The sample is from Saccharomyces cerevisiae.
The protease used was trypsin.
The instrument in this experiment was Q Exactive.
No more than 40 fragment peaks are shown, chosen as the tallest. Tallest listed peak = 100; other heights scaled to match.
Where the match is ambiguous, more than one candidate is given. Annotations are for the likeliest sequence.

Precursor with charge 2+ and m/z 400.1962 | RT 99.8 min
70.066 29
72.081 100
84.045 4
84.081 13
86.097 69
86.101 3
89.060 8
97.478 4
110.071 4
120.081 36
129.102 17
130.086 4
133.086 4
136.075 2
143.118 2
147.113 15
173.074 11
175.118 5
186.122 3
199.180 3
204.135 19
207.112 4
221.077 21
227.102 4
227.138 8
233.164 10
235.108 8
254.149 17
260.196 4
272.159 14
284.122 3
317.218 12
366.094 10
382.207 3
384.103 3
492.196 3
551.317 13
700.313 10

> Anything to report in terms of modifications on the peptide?
Yes. Mods: methylthio (MMTS) blocking on C2.

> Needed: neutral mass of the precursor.
The neutral mass is 798.378 Da, from (m/z − 1.00728) × 2.

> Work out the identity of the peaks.
- 147.113: y1 +K
- 204.135: y2 +G
- 317.218: y3 +L
- 551.317: y5 +SF
- 700.313: y6 +C[Methylthio]
- 129.102: y1-H2O
- 130.086: y1-NH3
- 186.122: y2-H2O
- 221.077: a2
- 207.112: int(SF-CO)
- 235.108: int(SF)
- 366.094: int(C[Methylthio]SF-H2O)
- 384.103: int(C[Methylthio]SF)
- 72.081: imm. V
- 84.081: imm. K-NH3
- 86.097: imm. L/I
- 120.081: imm. F

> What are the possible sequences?
VC[Methylthio]SFLGK [confident]

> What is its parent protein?
Peroxisomal membrane protein PEX25 (PEX25, Q02969), residues 180 to 186.